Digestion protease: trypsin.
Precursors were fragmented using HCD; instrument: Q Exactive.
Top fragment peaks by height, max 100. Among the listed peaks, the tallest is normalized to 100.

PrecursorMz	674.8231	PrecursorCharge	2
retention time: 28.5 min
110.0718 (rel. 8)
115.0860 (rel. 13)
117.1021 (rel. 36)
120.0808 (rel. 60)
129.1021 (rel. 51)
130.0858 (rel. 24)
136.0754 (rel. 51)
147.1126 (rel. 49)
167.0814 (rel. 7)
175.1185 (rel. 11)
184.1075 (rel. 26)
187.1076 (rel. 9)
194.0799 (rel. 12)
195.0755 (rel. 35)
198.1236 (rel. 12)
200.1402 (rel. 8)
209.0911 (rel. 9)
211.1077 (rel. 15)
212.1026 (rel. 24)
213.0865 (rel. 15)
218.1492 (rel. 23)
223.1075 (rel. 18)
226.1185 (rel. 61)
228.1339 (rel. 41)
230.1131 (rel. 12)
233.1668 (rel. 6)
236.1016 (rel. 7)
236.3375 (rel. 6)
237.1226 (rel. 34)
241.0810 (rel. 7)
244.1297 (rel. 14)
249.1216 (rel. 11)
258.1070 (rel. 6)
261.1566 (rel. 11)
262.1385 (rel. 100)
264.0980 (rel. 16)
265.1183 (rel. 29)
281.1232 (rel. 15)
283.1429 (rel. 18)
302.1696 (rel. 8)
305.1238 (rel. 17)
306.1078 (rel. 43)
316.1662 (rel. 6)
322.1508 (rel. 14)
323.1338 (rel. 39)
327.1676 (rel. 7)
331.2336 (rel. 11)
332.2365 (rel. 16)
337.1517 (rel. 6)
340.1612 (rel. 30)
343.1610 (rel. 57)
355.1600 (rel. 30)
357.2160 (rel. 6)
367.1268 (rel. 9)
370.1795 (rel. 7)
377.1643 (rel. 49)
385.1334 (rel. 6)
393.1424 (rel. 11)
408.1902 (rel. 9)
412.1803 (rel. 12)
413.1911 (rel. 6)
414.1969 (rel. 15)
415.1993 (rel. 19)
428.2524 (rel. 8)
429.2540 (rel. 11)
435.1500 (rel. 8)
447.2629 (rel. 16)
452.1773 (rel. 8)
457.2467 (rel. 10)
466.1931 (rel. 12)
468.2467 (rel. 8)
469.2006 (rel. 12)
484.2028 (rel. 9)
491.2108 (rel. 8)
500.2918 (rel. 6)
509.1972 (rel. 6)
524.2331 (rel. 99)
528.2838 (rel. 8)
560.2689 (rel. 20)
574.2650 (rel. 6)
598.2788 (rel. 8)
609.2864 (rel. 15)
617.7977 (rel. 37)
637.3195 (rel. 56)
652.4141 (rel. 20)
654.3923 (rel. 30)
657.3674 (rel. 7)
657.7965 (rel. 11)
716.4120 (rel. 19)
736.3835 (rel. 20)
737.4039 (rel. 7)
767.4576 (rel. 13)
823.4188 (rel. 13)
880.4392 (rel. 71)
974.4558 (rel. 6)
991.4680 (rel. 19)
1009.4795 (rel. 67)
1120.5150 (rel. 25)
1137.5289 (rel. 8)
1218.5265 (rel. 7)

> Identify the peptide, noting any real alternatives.
- NPQEGSVIFDDK, probability 0.99

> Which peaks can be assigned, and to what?
147.1126 (y1+), 262.1385 (y2+), 377.1643 (y3+), 524.2331 (y4+), 637.3195 (y5+), 736.3835 (y6+), 823.4188 (y7+), 880.4392 (y8+), 1009.4795 (y9+), 1137.5289 (y10+), 617.7977 (y11++), 212.1026 (b2+), 340.1612 (b3+), 469.2006 (b4+), 129.1021 (y1-H2O+), 130.0858 (y1-NH3+), 244.1297 (y2-H2O+), 991.4680 (y9-H2O+), 1120.5150 (y10-NH3+), 560.2689 (y10-H2O++), 609.2864 (y11-NH3++), 195.0755 (b2-NH3+), 322.1508 (b3-H2O+), 323.1338 (b3-NH3+), 452.1773 (b4-NH3+), 509.1972 (b5-NH3+), 184.1075 (a2+), 187.1076 (internal SV), 198.1236 (internal PQ-CO), 226.1185 (internal PQ), 230.1131 (internal QE-CO), 258.1070 (internal QE), 261.1566 (internal IF), 337.1517 (internal PQE-H2O), 355.1600 (internal PQE), 412.1803 (internal PQEG), 491.2108 (internal IFDD), 598.2788 (internal PQEGSV), 120.0808 (immonium F)